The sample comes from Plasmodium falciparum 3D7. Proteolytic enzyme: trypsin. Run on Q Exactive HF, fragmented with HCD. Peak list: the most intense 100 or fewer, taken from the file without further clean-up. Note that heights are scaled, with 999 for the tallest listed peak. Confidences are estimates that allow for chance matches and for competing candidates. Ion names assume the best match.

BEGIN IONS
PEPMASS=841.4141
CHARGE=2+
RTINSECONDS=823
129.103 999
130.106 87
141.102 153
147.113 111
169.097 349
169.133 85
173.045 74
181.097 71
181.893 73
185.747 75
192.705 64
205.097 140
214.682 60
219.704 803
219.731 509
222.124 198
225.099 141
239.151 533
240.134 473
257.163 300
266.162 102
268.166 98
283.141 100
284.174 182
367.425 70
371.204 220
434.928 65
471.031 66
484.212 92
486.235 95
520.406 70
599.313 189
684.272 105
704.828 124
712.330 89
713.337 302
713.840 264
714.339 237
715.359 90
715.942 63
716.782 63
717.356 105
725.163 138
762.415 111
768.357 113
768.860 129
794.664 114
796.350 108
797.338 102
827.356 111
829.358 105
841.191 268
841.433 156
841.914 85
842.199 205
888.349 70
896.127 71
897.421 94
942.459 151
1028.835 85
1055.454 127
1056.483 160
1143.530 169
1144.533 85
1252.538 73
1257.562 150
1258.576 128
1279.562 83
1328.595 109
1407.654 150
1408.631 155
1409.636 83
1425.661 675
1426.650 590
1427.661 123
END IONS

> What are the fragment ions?
y1	147.113
y2	284.174
y3	371.204
y4	486.235
y5	599.313
y7	829.358
y8	942.459
y9	1056.483
y10	1143.530
y11	1257.562
y12	1328.595
y13	1425.661
y13 2+	713.337
b2	257.163
b14 2+	768.357
y1-H2O	129.103
y2-H2O	266.162
y13-H2O	1407.654
y13-NH3	1408.631
y13-NH3 2+	704.828
y14-NH3 2+	768.860
b2-H2O	239.151
b2-NH3	240.134
PA-CO internal	141.102
PA internal	169.097
SH internal	225.099
PAN internal	283.141
PANSN internal	484.212
y1-H2O M+1	130.106
y13 2+ M+1	713.840
y13 2+ M+2	714.339
y10 M+1	1144.533
y11 M+1	1258.576
y13-NH3 M+1	1409.636

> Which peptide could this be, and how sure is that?
KQPANSNLDDIDSHK (prob. 99%)

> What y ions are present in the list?
y1, y2, y3, y4, y5, y7, y8, y9, y10, y11, y12 and y13.

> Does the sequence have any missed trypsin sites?
No cut occurred after K1, so the count is 1.